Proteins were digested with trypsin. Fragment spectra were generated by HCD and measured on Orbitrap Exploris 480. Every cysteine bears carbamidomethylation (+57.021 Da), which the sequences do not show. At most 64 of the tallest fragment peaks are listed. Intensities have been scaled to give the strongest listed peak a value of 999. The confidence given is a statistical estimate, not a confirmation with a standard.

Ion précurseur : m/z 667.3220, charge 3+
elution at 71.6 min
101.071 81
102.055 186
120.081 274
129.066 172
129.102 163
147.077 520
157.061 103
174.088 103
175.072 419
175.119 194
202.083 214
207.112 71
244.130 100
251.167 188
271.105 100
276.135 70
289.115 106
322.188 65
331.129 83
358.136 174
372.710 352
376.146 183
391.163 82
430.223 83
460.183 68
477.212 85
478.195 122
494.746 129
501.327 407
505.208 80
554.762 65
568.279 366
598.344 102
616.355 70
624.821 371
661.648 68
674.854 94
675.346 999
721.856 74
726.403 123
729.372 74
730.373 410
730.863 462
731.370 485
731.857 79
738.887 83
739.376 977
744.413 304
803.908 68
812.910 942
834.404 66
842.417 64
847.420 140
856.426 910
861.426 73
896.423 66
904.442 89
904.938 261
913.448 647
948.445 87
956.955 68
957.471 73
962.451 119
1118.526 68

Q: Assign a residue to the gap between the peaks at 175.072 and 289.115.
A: The separation is 114.043, consistent with asparagine (N) at residue mass 114.043.

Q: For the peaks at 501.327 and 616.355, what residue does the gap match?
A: Here the gap is 115.028, a match for asparagine (N) with deamidation with its residue mass of 115.027.

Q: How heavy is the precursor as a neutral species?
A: The calculation (m/z − 1.00728) × 3 returns 1998.944 Da.

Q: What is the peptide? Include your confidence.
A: SSNSFQTLFEN[+0.9840]QN[+0.9840]GRIR - confident

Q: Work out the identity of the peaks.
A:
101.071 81 immonium Q
102.055 186 immonium E
120.081 274 immonium F
129.066 172 none
129.102 163 none
147.077 520 a2
157.061 103 b2-H2O
174.088 103 SN-CO internal
175.072 419 b2
175.119 194 y1
202.083 214 SN internal
207.112 71 none
244.130 100 none
251.167 188 y4 2+
271.105 100 b3-H2O
276.135 70 FQ internal
289.115 106 b3
322.188 65 none
331.129 83 none
358.136 174 b4-H2O
372.710 352 y6 2+
376.146 183 b4
391.163 82 none
430.223 83 y7 2+
460.183 68 none
477.212 85 NSFQ internal
478.195 122 none
494.746 129 y8 2+
501.327 407 y4
505.208 80 b5-H2O
554.762 65 none
568.279 366 y9 2+
598.344 102 none
616.355 70 y5
624.821 371 y10 2+
661.648 68 precursor-NH3 3+
674.854 94 none
675.346 999 y11 2+
721.856 74 none
726.403 123 none
729.372 74 none
730.373 410 y12-H2O 2+
730.863 462 y12-NH3 2+
731.370 485 y12-NH3 2+ 13C
731.857 79 none
738.887 83 none
739.376 977 y12 2+
744.413 304 y6
803.908 68 y13-H2O 2+
812.910 942 y13 2+
834.404 66 none
842.417 64 y7-NH3
847.420 140 y14-H2O 2+
856.426 910 y14 2+
861.426 73 none
896.423 66 none
904.442 89 y15-H2O 2+
904.938 261 y15-NH3 2+
913.448 647 y15 2+
948.445 87 y16-NH3 2+
956.955 68 y16 2+
957.471 73 none
962.451 119 none
1118.526 68 y9-NH3

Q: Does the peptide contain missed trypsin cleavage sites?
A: Cleavage did not occur after R15; the total is 1.

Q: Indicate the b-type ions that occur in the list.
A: b2, b3 and b4.

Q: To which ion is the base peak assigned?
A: m/z 675.346 is labelled y11 2+, which refers to the last 11 residues (TLFENQNGRIR), charge 2+.

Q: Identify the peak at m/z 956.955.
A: The m/z 956.955 peak is y16 2+, meaning the last 16 residues (SNSFQTLFENQNGRIR), charge 2+.